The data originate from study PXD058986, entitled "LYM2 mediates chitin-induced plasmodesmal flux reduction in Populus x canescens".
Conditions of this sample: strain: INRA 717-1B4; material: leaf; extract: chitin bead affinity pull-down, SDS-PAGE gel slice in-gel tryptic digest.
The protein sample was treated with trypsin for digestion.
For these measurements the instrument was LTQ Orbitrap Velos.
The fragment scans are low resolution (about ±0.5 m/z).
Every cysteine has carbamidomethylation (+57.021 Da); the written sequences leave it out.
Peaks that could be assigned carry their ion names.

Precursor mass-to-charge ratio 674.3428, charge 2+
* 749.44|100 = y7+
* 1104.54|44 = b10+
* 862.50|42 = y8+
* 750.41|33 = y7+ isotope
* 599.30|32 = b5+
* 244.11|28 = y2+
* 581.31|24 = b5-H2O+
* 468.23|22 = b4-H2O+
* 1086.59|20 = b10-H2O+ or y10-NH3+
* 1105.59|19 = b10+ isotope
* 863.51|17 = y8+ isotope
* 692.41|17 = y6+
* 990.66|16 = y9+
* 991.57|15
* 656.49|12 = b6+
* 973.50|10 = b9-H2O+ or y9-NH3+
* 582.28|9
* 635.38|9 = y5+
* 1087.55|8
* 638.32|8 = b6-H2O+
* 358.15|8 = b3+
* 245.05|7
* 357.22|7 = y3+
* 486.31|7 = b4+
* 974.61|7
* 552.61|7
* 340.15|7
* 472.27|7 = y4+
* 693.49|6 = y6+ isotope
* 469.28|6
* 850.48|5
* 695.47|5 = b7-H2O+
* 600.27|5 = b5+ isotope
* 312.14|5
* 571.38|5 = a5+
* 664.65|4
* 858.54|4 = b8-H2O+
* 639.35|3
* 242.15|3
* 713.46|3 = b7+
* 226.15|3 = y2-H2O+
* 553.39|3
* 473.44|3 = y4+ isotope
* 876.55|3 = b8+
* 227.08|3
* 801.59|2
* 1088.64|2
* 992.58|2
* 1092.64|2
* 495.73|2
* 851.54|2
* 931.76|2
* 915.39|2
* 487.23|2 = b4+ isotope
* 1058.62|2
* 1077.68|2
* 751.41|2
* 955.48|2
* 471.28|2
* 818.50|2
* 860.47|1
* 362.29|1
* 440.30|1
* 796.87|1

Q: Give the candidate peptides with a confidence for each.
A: EDIQLGGYDIPK
Match probability: 0.99
Alternatives: -

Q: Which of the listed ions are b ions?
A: b3, b4, b5, b6, b7, b8 and b10.

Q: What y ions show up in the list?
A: y2, y3, y4, y5, y6, y7, y8 and y9.

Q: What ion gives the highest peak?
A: The ion at m/z 749.44 is y7+, corresponding to the last 7 residues (GGYDIPK), charge 1+.